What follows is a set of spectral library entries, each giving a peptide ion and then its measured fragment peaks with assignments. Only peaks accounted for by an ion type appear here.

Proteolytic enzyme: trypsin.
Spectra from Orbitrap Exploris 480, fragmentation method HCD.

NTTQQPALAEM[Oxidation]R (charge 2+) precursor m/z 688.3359
101.071 [6] immonium Q
175.119 [5] y1
188.103 [11] a2
198.087 [4] b2-H2O
212.102 [4] internal TQ-H2O
216.098 [32] b2
230.113 [14] internal TQ
257.124 [8] internal QQ
258.157 [3] y2-CH4SO
299.135 [10] b3-H2O
317.146 [4] b3
322.154 [5] y2
340.161 [3] internal TQQ-H2O
358.172 [9] internal TQQ
402.207 [4] y7++
427.193 [9] b4-H2O
445.204 [7] b4
451.196 [6] y3
457.230 [3] y8-H2O++
458.234 [4] y4-CH4SO
521.262 [3] y9-H2O++
522.234 [12] y4
555.253 [4] b5-H2O
556.235 [4] b5-NH3
571.322 [2] y5-CH4SO
573.262 [9] b5
635.318 [6] y5
706.357 [5] y6
739.410 [52] y7-CH4SO
803.408 [100] y7
867.468 [14] y8-CH4SO
914.440 [6] y8-NH3
931.466 [23] y8
995.526 [9] y9-CH4SO
1042.498 [5] y9-NH3
1059.524 [12] y9
1096.573 [5] y10-CH4SO
1160.575 [8] y10
Chance of being right: 99%

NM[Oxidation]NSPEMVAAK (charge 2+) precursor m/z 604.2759
129.102 [36] y1-H2O
130.086 [15] y1-NH3
147.113 [41] y1
198.087 [19] b2-CH4SO
201.123 [15] y2-NH3
218.150 [34] y2
245.059 [18] b2-NH3
262.085 [67] b2
271.177 [10] y3-H2O
289.187 [40] y3
299.136 [9] internal NSP
312.131 [8] b3-CH4SO
358.145 [6] internal PEM
359.103 [8] b3-NH3
373.200 [12] y7++
376.129 [8] b3
388.255 [16] y4
446.134 [6] b4-NH3
463.162 [12] b4
519.298 [15] y5
528.250 [9] internal PEMVA
572.277 [7] parent-CH4SO++
745.391 [100] y7
832.424 [44] y8
929.445 [13] y9-NH3
946.465 [65] y9
Chance of being right: 99%